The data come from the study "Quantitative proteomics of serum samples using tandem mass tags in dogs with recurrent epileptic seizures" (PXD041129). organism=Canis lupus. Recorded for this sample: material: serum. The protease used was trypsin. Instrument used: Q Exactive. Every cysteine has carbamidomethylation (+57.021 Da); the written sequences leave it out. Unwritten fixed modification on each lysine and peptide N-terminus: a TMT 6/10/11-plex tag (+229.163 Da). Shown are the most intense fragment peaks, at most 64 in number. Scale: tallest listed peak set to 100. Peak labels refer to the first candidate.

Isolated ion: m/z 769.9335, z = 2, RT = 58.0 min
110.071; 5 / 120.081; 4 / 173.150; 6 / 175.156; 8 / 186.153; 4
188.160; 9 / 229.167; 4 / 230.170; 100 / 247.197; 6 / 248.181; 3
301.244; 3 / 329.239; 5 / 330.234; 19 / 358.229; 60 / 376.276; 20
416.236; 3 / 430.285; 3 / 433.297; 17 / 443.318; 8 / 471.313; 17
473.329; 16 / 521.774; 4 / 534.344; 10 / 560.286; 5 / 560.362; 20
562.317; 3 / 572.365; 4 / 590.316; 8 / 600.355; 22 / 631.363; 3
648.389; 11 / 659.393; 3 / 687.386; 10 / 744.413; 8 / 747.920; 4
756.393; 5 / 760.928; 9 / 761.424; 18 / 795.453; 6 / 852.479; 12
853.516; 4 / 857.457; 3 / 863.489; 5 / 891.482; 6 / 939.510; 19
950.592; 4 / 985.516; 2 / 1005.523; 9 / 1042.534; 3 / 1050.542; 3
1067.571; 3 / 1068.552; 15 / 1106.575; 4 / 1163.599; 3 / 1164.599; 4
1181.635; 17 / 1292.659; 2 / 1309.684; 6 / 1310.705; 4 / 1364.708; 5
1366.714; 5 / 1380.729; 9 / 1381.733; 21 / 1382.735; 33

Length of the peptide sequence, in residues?
Residue count: 10.

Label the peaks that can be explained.
376.276: y1 +K, 433.297: y2 +G, 534.344: y3 +T, 648.389: y4 +N, 795.453: y5 +F, 852.479: y6 +G, 939.510: y7 +S, 1068.552: y8 +E, 1181.635: y9 +I, 358.229: b1 +Q, 471.313: b2 +I, 600.355: b3 +E, 687.386: b4 +S, 744.413: b5 +G, 891.482: b6 +F, 1005.523: b7 +N, 1106.575: b8 +T, 1163.599: b9 +G, 631.363: y4-NH3, 1050.542: y8-H2O, 330.234: a1, 443.318: a2, 572.365: a3, 659.393: a4, 863.489: a6, 760.928: precursor-H2O++, 761.424: precursor-NH3++, 120.081: imm. F, 230.170: whole tag, 1164.599: b9 isotope

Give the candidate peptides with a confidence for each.
1) QIESGFNTGK - very high